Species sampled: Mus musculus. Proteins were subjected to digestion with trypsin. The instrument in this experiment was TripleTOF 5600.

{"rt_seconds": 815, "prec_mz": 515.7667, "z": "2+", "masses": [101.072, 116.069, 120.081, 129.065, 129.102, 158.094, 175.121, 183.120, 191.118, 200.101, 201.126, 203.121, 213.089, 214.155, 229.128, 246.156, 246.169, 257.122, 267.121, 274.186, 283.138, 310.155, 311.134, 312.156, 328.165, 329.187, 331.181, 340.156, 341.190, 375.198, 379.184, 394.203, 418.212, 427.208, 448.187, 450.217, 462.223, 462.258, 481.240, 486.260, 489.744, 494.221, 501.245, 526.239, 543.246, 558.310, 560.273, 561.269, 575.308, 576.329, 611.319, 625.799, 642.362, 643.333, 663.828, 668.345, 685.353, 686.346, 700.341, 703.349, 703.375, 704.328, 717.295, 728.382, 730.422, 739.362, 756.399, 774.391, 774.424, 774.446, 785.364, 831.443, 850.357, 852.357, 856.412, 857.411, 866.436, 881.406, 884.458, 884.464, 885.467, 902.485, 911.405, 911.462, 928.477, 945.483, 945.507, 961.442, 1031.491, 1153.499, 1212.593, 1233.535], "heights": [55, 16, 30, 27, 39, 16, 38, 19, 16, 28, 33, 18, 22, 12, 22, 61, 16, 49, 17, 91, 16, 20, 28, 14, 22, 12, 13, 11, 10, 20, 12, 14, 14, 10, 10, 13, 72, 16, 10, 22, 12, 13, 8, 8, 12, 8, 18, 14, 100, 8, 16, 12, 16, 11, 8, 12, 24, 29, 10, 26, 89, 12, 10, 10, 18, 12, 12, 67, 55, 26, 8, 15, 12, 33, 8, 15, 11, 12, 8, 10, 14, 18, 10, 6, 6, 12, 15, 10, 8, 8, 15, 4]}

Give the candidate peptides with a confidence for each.
GAQAQLSEAR
Reliability: confident, 99%

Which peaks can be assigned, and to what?
101.072 a2; 129.065 b2; 158.094 y1-NH3; 175.121 y1; 200.101 int AQ; 229.128 a3; 246.156 y2; 257.122 b3; 310.155 b4-H2O; 311.134 b4-NH3; 328.165 b4; 375.198 y3; 462.223 y4; 575.308 y5; 685.353 y6-H2O; 686.346 y6-NH3; 703.375 y6; 756.399 y7-H2O; 774.424 y7; 785.364 b8; 856.412 b9; 884.458 y8-H2O; 902.485 y8

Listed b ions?
b2, b3, b4, b8 and b9.